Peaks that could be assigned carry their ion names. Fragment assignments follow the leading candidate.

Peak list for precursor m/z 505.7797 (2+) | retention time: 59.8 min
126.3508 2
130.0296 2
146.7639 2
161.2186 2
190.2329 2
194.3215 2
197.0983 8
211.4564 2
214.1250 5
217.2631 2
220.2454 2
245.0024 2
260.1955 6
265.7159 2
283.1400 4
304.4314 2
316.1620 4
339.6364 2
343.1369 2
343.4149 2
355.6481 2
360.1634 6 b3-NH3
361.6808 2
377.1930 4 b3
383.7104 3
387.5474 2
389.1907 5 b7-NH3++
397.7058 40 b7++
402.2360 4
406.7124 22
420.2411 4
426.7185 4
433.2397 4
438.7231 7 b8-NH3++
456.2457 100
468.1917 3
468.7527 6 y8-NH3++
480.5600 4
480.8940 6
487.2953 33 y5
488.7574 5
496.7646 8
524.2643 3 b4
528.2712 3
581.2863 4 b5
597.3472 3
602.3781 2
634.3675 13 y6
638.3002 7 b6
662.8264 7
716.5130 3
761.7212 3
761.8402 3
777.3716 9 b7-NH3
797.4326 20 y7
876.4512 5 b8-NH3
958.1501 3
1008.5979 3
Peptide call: GRYFGGRVV [very high, 99%]
Bonds covered: 6 of 8
Source protein: Splicing factor 45 (RBM17, Q96I25)
Position in protein: 374-382
Organism: Homo sapiens
Observed mass: 1009.545 Da
Order not shown by the fragments: G1-R2

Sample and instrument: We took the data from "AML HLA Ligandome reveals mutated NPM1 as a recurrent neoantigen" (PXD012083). The sample is from Homo sapiens. Experimental condition: material: peripheral blood mononuclear cells; clinical group: acute myeloid leukemia; extract: HLA-bound peptides (immunoprecipitation). Which protease was used? None; the peptides were measured undigested. Fragmentation was done with CID.